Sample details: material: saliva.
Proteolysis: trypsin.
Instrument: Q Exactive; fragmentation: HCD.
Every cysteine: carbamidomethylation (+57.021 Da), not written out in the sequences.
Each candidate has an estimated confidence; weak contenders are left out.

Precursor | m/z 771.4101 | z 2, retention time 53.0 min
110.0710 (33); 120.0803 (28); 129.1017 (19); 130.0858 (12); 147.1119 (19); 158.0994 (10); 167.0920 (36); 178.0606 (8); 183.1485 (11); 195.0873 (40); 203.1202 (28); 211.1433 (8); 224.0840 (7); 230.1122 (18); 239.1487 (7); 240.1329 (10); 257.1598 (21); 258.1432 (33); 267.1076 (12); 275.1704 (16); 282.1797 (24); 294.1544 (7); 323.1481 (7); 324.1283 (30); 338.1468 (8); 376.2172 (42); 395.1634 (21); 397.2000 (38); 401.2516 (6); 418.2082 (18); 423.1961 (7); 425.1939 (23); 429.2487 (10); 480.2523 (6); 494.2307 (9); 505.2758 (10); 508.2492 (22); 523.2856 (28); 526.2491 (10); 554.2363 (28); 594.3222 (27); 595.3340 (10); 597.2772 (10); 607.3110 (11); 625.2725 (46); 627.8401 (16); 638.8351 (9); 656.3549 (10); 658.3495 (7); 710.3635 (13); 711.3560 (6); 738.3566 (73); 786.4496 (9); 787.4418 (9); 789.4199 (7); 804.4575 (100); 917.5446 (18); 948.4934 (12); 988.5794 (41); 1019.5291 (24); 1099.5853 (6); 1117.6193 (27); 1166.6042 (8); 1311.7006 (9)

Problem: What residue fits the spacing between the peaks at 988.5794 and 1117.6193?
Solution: Spacing 129.0399 -> glutamate (E), residue mass 129.0426.

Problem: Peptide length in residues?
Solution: Number of residues: 14.

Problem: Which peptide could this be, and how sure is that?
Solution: {"MVGHEALPLAFTQK": "very strong"}

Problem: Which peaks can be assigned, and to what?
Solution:
110.0710,imm(H)
120.0803,imm(F)
129.1017,y(1)-H2O
130.0858,y(1)-NH3
147.1119,y(1)
167.0920,internal-GH-CO
183.1485,internal-LP-CO
195.0873,internal-GH
203.1202,a(2)
211.1433,internal-LP
230.1122,internal-TQ
257.1598,y(2)-H2O
258.1432,y(2)-NH3
267.1076,internal-HE
275.1704,y(2)
282.1797,internal-ALP
294.1544,internal-VGH
324.1283,internal-GHE
338.1468,internal-HEA
376.2172,y(3)
395.1634,internal-GHEA
397.2000,a(4)
418.2082,b(8)^2+
423.1961,internal-VGHE
425.1939,b(4)
429.2487,internal-PLAF
505.2758,y(4)-H2O
523.2856,y(4)
554.2363,b(5)
594.3222,y(5)
597.2772,a(6)
625.2725,b(6)
627.8401,y(11)^2+
656.3549,y(12)^2+
658.3495,internal-PLAFTQ
710.3635,a(7)
738.3566,b(7)
786.4496,y(7)-H2O
804.4575,y(7)
917.5446,y(8)
948.4934,b(9)
988.5794,y(9)
1019.5291,b(10)
1117.6193,y(10)
1166.6042,b(11)
1311.7006,y(12)